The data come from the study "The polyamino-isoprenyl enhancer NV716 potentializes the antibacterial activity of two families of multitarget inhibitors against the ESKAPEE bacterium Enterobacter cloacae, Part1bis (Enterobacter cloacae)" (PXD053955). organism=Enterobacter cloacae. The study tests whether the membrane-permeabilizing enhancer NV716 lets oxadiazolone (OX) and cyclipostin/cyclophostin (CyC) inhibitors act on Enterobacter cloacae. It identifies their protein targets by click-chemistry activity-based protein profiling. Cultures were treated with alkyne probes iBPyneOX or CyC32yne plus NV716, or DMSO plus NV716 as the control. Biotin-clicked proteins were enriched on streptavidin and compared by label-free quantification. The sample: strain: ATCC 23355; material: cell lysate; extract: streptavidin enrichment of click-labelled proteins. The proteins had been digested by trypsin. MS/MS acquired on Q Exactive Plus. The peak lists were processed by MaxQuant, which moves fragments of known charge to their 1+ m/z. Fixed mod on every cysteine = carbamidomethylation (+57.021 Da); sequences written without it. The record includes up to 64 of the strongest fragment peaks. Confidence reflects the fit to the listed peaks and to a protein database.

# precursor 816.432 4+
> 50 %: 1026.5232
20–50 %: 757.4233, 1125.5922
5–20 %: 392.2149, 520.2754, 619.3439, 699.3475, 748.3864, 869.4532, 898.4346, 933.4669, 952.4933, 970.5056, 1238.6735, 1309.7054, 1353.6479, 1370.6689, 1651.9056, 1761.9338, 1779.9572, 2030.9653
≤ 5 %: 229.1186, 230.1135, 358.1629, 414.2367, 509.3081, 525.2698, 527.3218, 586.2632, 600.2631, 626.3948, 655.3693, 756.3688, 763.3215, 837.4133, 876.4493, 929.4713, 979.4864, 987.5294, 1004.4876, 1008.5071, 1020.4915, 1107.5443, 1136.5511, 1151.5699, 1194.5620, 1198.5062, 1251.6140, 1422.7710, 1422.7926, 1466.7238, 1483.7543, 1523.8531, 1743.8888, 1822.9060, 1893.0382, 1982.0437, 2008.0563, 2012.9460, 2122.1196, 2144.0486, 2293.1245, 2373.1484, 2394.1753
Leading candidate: SDVFHLGLTK[+43.0058]NDLQGATLAIVPGDPERVEK
Confidence: probable
PTMs: carbamylation on K10
Formula: C143H232N40O47
Explained intensity: 70%
Cleavages seen: 18 of 29
Residues whose order the peaks leave open: S1-H5, G15-A16, G23-D24, P25-K30
Ions assigned: 757.4233 = y6 | 929.4713 = y8 | 1026.5232 = y9 | 1125.5922 = y10 | 1238.6735 = y11 | 1309.7054 = y12 | 655.3693 = y12^2 | 1422.7926 = y13 | 1523.8531 = y14 | 1651.9056 = y16 | 1779.9572 = y17 | 1893.0382 = y18 | 2008.0563 = y19 | 2122.1196 = y20 | 586.2632 = b5 | 699.3475 = b6 | 756.3688 = b7 | 869.4532 = b8 | 970.5056 = b9 | 1370.6689 = b12 | 1483.7543 = b13 | 1008.5071 = y9-H2O | 1761.9338 = y17-H2O | 952.4933 = b9-H2O | 1353.6479 = b12-NH3 | 1466.7238 = b13-NH3 | 1822.9060 = b17-H2O | 229.1186 = internal DL | 230.1135 = internal GAT